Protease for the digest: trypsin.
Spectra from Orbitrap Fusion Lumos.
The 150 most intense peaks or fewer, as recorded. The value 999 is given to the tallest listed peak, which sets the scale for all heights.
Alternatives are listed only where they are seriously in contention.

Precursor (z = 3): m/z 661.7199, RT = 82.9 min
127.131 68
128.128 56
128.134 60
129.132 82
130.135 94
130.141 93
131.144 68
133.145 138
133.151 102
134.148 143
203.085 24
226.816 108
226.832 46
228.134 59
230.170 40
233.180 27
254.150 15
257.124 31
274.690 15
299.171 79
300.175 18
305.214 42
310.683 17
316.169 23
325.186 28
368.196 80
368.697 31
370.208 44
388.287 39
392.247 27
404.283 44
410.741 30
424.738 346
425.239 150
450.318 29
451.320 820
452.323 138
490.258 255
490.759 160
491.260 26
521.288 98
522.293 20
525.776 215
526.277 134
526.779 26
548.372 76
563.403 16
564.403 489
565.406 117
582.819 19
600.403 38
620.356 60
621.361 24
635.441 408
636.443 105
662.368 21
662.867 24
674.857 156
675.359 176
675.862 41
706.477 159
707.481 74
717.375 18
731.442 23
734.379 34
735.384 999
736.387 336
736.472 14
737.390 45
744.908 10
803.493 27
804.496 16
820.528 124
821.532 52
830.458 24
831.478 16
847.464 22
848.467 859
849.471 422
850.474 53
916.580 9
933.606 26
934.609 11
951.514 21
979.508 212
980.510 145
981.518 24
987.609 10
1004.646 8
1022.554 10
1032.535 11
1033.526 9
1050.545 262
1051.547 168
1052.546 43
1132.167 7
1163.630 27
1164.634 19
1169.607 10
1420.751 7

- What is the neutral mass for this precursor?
  Evaluating 3 × (m/z − 1.00728) gives 1982.138 Da.

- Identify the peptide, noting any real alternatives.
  {"[TMTpro]-SEVDIMALNAAIK[TMTpro]": "almost certain, 99%"}

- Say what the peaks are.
  127.131 → reporter
128.128 → reporter
128.134 → reporter
129.132 → reporter
130.135 → reporter
130.141 → reporter
131.144 → reporter
133.145 → reporter
133.151 → reporter
134.148 → reporter
203.085 → MA internal
228.134 → LN internal
257.124 → NAA internal
299.171 → ALN internal
300.175 → ALN internal isotope
305.214 → tag ion
316.169 → IMA internal
370.208 → ALNA internal
392.247 → b1
451.320 → y1
452.323 → y1 isotope
521.288 → b2
522.293 → b2 isotope
564.403 → y2
565.406 → y2 isotope
620.356 → b3
621.361 → b3 isotope
635.441 → y3
636.443 → y3 isotope
706.477 → y4
707.481 → y4 isotope
717.375 → b4-H2O
735.384 → b4
736.387 → b4 isotope
737.390 → b4 2nd isotope
803.493 → y5-NH3
804.496 → y5-NH3 isotope
820.528 → y5
821.532 → y5 isotope
830.458 → b5-H2O
848.467 → b5
849.471 → b5 isotope
850.474 → b5 2nd isotope
916.580 → y6-NH3
933.606 → y6
934.609 → y6 isotope
951.514 → a6
979.508 → b6
980.510 → b6 isotope
981.518 → b6 2nd isotope
987.609 → y7-NH3
1004.646 → y7
1022.554 → a7
1032.535 → b7-H2O
1050.545 → b7
1051.547 → b7 isotope
1052.546 → b7 2nd isotope
1163.630 → b8
1164.634 → b8 isotope

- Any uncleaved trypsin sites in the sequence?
  None present.

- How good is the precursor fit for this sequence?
  Using the theoretical m/z of 661.7195, one obtains an error of +0.6 ppm.